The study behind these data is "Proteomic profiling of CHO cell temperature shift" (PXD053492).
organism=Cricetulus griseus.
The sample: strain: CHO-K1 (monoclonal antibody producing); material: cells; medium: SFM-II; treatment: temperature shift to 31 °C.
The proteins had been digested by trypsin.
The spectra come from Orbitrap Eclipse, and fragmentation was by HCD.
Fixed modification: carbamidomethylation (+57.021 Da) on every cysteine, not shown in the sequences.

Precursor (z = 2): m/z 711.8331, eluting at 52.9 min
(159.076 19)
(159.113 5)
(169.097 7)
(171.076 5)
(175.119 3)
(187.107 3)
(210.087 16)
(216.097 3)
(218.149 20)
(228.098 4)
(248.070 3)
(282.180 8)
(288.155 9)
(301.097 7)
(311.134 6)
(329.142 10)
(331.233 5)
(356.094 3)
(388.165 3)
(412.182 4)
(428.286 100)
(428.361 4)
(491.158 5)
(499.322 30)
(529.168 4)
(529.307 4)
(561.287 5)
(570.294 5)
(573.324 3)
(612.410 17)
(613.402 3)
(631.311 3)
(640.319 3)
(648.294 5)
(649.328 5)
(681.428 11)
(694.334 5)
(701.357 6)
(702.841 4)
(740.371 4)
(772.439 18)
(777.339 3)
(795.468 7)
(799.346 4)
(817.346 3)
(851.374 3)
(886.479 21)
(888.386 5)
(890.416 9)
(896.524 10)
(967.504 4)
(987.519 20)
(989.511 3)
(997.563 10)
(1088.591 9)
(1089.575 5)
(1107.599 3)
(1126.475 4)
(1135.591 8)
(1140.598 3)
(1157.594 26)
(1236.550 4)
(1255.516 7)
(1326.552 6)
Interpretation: SVSCVLEESEQR (probable)
Modifications: only the fixed ones | Error: +4.2 ppm | Intensity explained: 7%
Fragment assignments: 159.11 a2, 169.10 b2-H2O, 175.12 y1, 187.11 b2, 648.29 y5, 777.34 y6, 890.42 y7, 1236.55 y10